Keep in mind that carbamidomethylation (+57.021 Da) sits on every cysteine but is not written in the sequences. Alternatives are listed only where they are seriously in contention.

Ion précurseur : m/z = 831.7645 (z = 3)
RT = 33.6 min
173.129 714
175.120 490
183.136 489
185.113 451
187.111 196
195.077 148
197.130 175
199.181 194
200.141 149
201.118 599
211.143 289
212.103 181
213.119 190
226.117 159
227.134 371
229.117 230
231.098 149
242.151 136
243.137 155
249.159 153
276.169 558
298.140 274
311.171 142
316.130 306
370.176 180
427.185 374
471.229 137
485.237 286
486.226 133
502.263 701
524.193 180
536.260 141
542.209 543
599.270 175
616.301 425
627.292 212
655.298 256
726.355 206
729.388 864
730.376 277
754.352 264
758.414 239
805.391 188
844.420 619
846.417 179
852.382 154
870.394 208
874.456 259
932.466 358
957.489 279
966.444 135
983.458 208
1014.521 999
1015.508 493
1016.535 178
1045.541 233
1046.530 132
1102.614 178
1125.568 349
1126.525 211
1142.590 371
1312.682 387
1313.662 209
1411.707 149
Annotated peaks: 173.13 [a2]; 175.12 [y1]; 212.10 [internal NP]; 226.12 [internal QP]; 229.12 [internal DL]; 231.10 [internal ET]; 242.15 [internal LQ]; 276.17 [y2]; 298.14 [internal PAE]; 311.17 [b3-H2O]; 427.19 [internal PAEE]; 485.24 [y4-NH3]; 502.26 [y4]; 542.21 [internal PAEED]; 599.27 [y5-NH3]; 616.30 [y5]; 655.30 [internal PAEEDL]; 729.39 [y6]; 844.42 [y7]; 852.38 [b8-H2O]; 870.39 [b8]; 957.49 [y8]; 966.44 [b9-NH3]; 983.46 [b9]; 1014.52 [y9]; 1125.57 [y10-NH3]; 1142.59 [y10]; 1312.68 [y12]
Top hit: LSQPAEEDLVVGLQGLDLNPETR
Match probability: 0.99
Mods: none
Theoretical neutral mass: 2492.2758 Da
Precursor mass error: -1.7 ppm
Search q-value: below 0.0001
Species: Mus musculus
Observed mass: 2492.272 Da
Residues whose order the peaks leave open: L1-D8, G12-L13, P20-E21

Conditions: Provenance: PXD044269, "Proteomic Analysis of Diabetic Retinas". The sample analysed here came from Mus musculus. The sample: strain: C57BL/6J; material: retina; extract: global proteome (no glycan enrichment). Cleavage enzyme: trypsin. Recorded on LTQ Orbitrap Velos.